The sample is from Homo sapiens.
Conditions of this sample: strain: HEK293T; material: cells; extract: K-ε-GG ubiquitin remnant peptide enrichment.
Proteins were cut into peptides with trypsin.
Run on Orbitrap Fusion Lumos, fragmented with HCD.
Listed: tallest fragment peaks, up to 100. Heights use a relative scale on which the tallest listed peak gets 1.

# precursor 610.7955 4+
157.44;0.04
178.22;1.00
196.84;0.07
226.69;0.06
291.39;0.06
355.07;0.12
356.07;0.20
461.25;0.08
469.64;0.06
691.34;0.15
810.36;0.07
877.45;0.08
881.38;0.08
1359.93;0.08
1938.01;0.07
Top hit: IDTMGTYHGMTLK[+114.0429]SVTEGASAR 0.60 or anything else 0.40
Fragment annotation: 461.25 y5 | 691.34 y7 | 877.45 y9